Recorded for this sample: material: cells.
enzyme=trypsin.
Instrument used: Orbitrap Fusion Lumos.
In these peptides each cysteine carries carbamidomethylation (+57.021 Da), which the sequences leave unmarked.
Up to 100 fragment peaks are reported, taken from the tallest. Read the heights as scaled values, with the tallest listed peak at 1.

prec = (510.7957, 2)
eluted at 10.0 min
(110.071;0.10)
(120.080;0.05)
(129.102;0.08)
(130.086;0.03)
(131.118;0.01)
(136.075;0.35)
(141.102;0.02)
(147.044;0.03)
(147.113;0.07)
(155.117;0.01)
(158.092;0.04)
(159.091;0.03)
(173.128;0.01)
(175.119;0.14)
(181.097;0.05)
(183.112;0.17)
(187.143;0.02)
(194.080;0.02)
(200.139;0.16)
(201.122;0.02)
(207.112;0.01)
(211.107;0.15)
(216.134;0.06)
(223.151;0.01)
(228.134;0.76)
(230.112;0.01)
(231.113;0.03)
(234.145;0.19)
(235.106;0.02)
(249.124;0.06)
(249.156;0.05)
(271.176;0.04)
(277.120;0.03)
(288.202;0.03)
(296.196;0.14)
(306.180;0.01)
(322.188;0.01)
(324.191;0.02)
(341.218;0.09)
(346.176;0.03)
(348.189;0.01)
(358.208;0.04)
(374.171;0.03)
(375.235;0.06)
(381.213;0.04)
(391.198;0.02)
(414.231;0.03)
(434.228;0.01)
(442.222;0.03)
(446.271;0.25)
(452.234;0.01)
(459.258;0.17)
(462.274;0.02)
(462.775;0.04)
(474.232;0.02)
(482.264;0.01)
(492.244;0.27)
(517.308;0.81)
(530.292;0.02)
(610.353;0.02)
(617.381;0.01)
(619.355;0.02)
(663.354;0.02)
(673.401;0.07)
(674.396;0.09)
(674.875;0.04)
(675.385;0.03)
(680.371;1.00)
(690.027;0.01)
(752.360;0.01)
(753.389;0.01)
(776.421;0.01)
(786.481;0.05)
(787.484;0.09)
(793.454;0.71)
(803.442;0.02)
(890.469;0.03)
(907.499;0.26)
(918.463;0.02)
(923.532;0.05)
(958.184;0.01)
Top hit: LNLYAASLR 0.99
Theoretical neutral mass: 1019.5764 Da | Precursor mass error: +0.5 ppm | Intensity explained: 68% | Bonds covered: 8 of 8 | Precursor neutral mass: 1019.577 Da
Matched peaks: {"Imm-Y": 136.075, "y1-NH3": 158.092, "int(SL-CO)": 173.128, "y1": 175.119, "int(SL-H2O)": 183.112, "a2": 200.139, "int(SL)": 201.122, "int(YA-CO)": 207.112, "b2-NH3": 211.107, "b2": 228.134, "int(AAS)": 230.112, "int(YA)": 235.106, "y2-NH3": 271.176, "y2": 288.202, "b3-NH3": 324.191, "b3": 341.218, "int(LYA)": 348.189, "y3-NH3": 358.208, "y3": 375.235, "int(NLY)": 391.198, "y4": 446.271, "y5": 517.308, "y6": 680.371, "y7-NH3": 776.421, "y7": 793.454, "y8-NH3": 890.469, "y8": 907.499}